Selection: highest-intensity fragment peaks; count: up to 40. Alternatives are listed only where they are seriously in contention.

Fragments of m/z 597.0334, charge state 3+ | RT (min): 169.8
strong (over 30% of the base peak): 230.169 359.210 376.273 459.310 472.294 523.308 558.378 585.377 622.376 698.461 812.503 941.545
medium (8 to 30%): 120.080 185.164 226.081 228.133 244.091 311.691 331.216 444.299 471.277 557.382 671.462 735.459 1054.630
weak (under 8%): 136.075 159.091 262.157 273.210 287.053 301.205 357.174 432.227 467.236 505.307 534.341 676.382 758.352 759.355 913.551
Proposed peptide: [TMT6plex]-ELIINEILVM[Oxidation]K[TMT6plex] (confidence 0.99)
Modified residues: a TMT 6/10/11-plex tag on the N-terminus, oxidation on M10 and a TMT 6/10/11-plex tag on K11
Explained intensity: 89%
Measured neutral mass: 1788.078 Da
Residues whose order the peaks leave open: none
Peaks accounted for: 585.377: b3, 472.294: b2, 941.545: b6, 359.210: b1, 459.310: y2-CH4SO, 230.169: whole tag, 698.461: b4, 376.273: y1, 523.308: y2, 558.378: y3-CH4SO, 622.376: y3, 812.503: b5, 671.462: y4-CH4SO, 735.459: y4, 444.299: a2, 331.216: a1, 226.081: internal NE-H2O, 244.091: internal NE, 1054.630: b7, 557.382: a3, 228.133: internal IN, 311.691: y3^2, 913.551: a6, 357.174: internal INE, 262.157: y2^2

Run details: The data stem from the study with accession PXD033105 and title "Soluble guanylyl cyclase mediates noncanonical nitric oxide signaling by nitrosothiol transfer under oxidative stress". Organisms in this study: Mus musculus and Rattus norvegicus. Proteins were cut into peptides with trypsin. MS/MS acquired on Q Exactive HF.